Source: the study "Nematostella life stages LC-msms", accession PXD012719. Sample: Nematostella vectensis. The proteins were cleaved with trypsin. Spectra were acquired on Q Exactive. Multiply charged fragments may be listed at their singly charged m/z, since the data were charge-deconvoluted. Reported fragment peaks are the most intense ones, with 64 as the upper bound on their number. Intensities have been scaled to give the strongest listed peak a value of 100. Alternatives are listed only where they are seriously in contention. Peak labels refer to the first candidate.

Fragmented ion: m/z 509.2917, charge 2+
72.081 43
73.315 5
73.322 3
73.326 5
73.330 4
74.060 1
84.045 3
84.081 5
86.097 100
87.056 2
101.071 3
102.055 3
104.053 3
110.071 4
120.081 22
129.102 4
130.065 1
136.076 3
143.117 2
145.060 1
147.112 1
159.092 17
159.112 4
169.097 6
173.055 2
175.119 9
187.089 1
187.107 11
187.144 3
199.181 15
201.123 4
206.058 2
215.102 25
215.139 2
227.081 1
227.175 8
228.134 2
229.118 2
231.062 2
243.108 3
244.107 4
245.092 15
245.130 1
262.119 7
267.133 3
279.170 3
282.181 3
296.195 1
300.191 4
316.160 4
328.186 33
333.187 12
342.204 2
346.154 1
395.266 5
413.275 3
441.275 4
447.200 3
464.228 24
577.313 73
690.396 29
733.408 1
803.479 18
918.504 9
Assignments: {"86.097": "imm. L/I", "577.313": "y5", "72.081": "imm. V", "328.186": "b3", "690.396": "y6", "215.102": "b2", "464.228": "y4", "803.479": "y7", "199.181": "int LI-CO", "333.187": "y3", "187.107": "a2", "175.119": "y1", "918.504": "y8", "227.175": "int LI", "441.275": "b4", "201.123": "int DL-CO", "316.160": "y3-NH3", "300.191": "a3", "447.200": "y4-NH3", "413.275": "a4", "104.053": "imm. M", "229.118": "int DL", "342.204": "int DLI", "74.060": "imm. T", "245.130": "int IM"}
Leading candidate: VDLIIMGTR [almost certain, 99%]
Modifications: none
Formula: C44H80N12O13S
Calculated monoisotopic mass: 1016.5689 Da
Bonds covered: 7 of 8
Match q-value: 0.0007
Protein: UspA domain-containing protein (NEMVEDRAFT_v1g242155, A7S1B4)
Position in protein: 114-122